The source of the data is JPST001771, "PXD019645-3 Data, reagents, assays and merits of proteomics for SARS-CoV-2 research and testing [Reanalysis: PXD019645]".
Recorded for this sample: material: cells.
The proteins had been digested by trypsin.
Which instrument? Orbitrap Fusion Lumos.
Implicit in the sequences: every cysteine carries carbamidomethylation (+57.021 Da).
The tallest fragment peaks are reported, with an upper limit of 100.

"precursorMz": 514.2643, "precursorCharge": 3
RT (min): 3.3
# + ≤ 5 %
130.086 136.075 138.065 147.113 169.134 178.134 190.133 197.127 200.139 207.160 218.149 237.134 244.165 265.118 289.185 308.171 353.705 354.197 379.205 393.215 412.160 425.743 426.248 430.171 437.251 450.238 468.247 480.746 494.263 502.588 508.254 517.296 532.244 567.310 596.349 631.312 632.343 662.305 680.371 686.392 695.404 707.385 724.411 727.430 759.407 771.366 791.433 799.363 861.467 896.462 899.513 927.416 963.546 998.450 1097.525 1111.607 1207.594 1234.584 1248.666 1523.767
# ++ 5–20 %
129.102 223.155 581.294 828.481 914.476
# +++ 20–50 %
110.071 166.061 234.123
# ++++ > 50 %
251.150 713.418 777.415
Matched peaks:
147.113 y1 +K
218.149 y2 +A
289.185 y3 +A
426.248 y4 +H
596.349 y6 +AV
724.411 y7 +Q
861.467 y8 +H
1111.607 y10 +HL
1248.666 y11 +H
430.171 b3 +EYH
129.102 y1-H2O
130.086 y1-NH3
200.139 y2-H2O
707.385 y7-NH3
354.197 y7-NH3++
412.160 b3-H2O
662.305 b5-H2O
799.363 b6-H2O
927.416 b7-H2O
998.450 b8-H2O
1097.525 b9-H2O
1234.584 b10-H2O
265.118 a2
508.254 parent-H2O+++
110.071 imm(H)
136.075 imm(Y)
Candidate: EYHHLHQAVHAAK
Chance of being right: 90%
Other possibilities: none
PTMs: none | Calculated monoisotopic mass: 1539.7695 Da | Error: +1.0 ppm | Matched intensity: 17% | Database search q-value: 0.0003